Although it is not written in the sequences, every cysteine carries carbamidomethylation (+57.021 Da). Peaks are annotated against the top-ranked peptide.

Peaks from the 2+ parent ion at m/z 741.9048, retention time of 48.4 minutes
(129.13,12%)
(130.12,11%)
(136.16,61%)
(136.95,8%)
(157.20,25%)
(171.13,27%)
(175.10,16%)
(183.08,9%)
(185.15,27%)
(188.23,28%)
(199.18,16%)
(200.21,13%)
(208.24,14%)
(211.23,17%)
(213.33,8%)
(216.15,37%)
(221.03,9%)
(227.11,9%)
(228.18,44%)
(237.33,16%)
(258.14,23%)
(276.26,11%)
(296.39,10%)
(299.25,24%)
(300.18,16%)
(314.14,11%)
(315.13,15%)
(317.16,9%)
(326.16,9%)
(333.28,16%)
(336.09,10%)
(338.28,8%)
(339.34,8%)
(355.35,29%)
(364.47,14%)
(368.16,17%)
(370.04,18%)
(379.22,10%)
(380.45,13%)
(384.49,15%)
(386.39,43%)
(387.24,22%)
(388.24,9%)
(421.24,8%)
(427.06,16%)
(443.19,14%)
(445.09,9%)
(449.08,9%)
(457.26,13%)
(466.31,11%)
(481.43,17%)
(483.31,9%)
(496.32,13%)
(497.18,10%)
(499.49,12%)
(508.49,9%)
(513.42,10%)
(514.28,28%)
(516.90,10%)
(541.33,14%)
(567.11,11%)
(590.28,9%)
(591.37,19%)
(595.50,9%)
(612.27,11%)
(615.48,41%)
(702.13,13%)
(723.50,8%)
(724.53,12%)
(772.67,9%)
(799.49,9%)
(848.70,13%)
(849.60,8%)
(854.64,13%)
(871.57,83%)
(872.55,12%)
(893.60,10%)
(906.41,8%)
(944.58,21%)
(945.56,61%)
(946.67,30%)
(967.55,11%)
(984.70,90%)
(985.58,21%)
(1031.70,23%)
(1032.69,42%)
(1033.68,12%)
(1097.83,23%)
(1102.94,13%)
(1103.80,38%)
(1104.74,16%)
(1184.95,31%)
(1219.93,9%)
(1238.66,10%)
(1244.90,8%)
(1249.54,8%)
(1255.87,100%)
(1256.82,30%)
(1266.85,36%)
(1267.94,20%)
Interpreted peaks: b(2)-NH3 at 211.23, b(2) at 228.18, b(3) at 299.25, y(3) or b(4) at 386.39, b(5)-H2O at 481.43, b(5) at 499.49, b(6)-NH3 at 595.50, y(6) at 615.48, b(7)-NH3 at 723.50, y(8) at 871.57, y(8) iso1 at 872.55, y(9) at 984.70, y(9) iso1 at 985.58, y(10) or b(11) at 1097.83, y(11) at 1184.95, y(12) at 1255.87, y(12) iso1 at 1256.82
Matches:
- VQASLLQQTGAPNR (99%)
Theoretical neutral mass: 1481.7950 Da; Error: +0.0 ppm; Protein's organism: Deinococcus radiodurans; Residues whose order the peaks leave open: V1-Q2, S4-L5, T9-R14

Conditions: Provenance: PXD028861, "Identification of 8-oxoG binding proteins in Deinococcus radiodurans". The sample originates from Deinococcus radiodurans R1 = ATCC 13939 = DSM 20539. Sample details: strain: R1 (ATCC 13939); material: whole-cell lysate; genotype: wild type; treatment: 8-oxoG-modified RNA bait; medium: TGY; time: harvested at OD600 0.8; extract: RNA affinity pull-down eluate. Proteins were cut into peptides with trypsin. Fragmentation technique: HCD. Fragment masses are of low resolution, good to about 0.5 m/z.